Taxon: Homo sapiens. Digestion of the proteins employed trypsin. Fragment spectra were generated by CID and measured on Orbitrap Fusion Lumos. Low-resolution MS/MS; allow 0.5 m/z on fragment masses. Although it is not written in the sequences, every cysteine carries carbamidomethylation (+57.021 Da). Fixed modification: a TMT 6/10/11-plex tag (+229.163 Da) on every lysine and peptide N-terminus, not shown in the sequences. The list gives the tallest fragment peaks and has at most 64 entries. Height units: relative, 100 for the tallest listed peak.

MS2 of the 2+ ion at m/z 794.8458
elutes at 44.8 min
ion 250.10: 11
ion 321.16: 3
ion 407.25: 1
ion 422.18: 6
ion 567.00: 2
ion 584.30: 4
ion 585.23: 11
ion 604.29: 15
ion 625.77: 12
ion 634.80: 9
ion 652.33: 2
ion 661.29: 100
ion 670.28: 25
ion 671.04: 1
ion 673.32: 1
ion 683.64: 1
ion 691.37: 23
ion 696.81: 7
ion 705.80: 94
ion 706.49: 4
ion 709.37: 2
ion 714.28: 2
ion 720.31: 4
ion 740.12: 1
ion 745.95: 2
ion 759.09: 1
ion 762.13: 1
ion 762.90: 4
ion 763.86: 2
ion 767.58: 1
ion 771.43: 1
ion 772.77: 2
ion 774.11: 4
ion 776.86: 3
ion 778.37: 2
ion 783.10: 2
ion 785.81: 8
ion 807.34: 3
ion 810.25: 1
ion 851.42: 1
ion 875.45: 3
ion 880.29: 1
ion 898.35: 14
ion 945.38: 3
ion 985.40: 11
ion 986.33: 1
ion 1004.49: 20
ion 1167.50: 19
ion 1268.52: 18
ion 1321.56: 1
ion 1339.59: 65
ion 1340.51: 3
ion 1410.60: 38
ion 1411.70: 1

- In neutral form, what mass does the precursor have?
  1587.677 Da [(m/z − 1.00728) × 2].

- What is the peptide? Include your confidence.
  {"DCVSPSEYTAAC": "99%"}

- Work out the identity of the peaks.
  b10 1339.59
b11 1410.60
b4 691.37
b7 1004.49
b8 1167.50
b9 1268.52
b3 604.29
y8 898.35
y5 585.23
y2 250.10
y9 985.40
precursor-H2O++ 785.81
y4 422.18
y3 321.16
b10 M+1 1340.51
b6 875.45
b10-H2O 1321.56
b11 M+1 1411.70
y9 M+1 986.33
b4-H2O 673.32

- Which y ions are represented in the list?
  y2, y3, y4, y5, y8 and y9.